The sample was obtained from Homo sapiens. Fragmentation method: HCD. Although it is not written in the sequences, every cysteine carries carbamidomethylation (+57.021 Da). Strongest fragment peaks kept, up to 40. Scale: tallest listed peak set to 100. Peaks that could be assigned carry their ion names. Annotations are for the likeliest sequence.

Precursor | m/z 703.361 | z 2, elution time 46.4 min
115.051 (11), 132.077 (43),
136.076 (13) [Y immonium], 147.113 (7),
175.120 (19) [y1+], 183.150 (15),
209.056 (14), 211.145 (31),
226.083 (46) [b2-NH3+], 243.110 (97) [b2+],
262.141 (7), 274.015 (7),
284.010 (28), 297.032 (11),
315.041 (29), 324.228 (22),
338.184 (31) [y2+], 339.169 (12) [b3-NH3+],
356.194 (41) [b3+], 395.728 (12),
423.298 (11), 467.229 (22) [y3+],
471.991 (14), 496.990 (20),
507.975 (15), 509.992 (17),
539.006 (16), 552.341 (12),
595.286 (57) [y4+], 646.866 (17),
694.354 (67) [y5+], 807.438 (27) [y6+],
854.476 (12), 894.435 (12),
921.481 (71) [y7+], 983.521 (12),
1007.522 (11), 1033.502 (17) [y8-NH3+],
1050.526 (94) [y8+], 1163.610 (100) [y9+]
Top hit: NQLENLVQEYR
Match probability: 99%
Formula: C60H96N18O21 | Backbone bonds with an ion: 9 of 10 | From protein: Intraflagellar transport protein 57 homolog (IFT57, Q9NWB7) | Species: Homo sapiens